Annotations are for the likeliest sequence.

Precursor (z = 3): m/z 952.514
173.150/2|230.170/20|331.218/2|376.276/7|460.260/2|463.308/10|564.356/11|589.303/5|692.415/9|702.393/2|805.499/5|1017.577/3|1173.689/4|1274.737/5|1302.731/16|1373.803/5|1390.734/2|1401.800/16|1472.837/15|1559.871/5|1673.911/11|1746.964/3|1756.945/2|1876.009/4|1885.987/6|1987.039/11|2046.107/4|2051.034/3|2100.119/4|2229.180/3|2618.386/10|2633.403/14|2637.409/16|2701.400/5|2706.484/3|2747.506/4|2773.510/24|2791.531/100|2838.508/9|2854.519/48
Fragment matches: 376.276 = y1 +K(+229.16), 463.308 = y2 +S, 564.356 = y3 +T, 692.415 = y4 +Q, 805.499 = y5 +I, 331.218 = b1 +(+229.16)-T, 460.260 = b2 +E, 589.303 = b3 +E, 702.393 = b4 +L, 1173.689 = b6 +NK(+229.16), 1302.731 = b7 +E, 1401.800 = b8 +V, 1472.837 = b9 +A, 1559.871 = b10 +S, 1673.911 = b11 +N, 2051.034 = b14 +TEM(+15.99), 1017.577 = y7-CH4SO, 1390.734 = y11-CH4SO, 1756.945 = b12-H2O, 1885.987 = b13-H2O, 1987.039 = b14-CH4SO, 2100.119 = b15-CH4SO, 1274.737 = a7, 1373.803 = a8, 230.170 = tag ion
Suggested sequence: (+229.16)-TEELNK(+229.16)EVASNTEM(+15.99)IQTSK(+229.16) - firm, 99%
Mods: a TMT 6/10/11-plex tag on the N-terminus, a TMT 6/10/11-plex tag on K6, oxidation on M14 and a TMT 6/10/11-plex tag on K19
Elemental formula: C112[13C]12H210N27[15N]3O43S
Explained intensity: 42%
Backbone bonds with an ion: 15 of 18
Taxon: Homo sapiens
Measured neutral mass: 2854.520 Da
Residues the ladder does not order: N5-K6, T12-M14

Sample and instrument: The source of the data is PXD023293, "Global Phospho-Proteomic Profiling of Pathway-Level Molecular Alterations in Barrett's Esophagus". Material from Homo sapiens was analysed. Conditions of this sample: material: esophageal biopsy; multiplexed: Barrett's esophagus, paired adjacent normal and non-Barrett's control biopsies. Enzyme used for proteolysis: trypsin. Run on Q Exactive HF-X. Fragments with a clear isotope pattern were recalculated as singly charged ions.